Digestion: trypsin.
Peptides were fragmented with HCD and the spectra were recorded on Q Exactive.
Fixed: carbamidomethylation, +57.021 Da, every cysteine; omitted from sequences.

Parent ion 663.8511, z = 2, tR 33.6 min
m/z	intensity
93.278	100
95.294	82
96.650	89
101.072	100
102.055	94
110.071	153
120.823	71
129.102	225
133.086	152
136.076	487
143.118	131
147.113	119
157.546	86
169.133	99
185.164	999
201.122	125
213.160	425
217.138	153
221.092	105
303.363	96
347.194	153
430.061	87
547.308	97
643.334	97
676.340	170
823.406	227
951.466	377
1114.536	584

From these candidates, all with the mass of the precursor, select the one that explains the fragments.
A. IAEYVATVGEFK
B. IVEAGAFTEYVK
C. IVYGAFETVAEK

The answer is C.

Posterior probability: 99%
Ions assigned:
immonium E 102.055
y1-H2O 129.102
immonium Y 136.076
y1 147.113
a2 185.164
int(TV) 201.122
b2 213.160
int(YG) 221.092
y3 347.194
y5 547.308
y6 676.340
y7 823.406
y9 951.466
y10 1114.536